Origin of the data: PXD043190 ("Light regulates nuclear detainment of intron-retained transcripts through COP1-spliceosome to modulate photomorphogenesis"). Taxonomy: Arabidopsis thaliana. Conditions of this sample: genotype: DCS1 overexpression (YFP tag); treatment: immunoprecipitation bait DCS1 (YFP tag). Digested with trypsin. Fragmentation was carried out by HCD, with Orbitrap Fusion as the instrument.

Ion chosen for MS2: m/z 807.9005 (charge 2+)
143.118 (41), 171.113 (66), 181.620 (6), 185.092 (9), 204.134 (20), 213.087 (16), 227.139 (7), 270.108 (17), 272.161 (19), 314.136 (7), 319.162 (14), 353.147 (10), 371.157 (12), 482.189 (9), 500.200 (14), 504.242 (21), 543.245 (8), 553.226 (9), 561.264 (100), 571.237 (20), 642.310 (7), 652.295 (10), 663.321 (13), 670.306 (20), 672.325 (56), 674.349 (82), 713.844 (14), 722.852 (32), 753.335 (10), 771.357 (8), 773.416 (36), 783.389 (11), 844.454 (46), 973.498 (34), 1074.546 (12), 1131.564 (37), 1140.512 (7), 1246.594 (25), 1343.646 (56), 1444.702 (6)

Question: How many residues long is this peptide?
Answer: The peptide is 17 residues long.

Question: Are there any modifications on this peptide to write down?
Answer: Negative.

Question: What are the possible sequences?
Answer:
1. AVTPDGTEAVIGGQDGK (99%)

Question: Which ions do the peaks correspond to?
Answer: {"561.264": "y6", "674.349": "y7", "171.113": "b2", "672.325": "y14++", "1343.646": "y14", "844.454": "y9", "143.118": "a2", "1131.564": "y12", "773.416": "y8", "973.498": "y10", "722.852": "y15++", "1246.594": "y13", "504.242": "y5", "571.237": "internal PDGTEA", "204.134": "y2", "272.161": "b3", "270.108": "internal PDG", "213.087": "internal PD", "319.162": "y3", "500.200": "internal PDGTE", "713.844": "y15-H2O++", "663.321": "y14-H2O++", "1074.546": "y11", "371.157": "internal TPDG", "753.335": "b8-H2O", "185.092": "internal PD-CO", "771.357": "b8", "314.136": "internal TPD", "642.310": "b7", "1444.702": "y15"}

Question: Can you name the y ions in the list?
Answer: y2, y3, y5, y6, y7, y8, y9, y10, y11, y12, y13, y14 and y15.

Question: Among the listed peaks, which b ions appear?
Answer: b2, b3, b7 and b8.

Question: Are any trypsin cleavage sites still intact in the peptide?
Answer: No.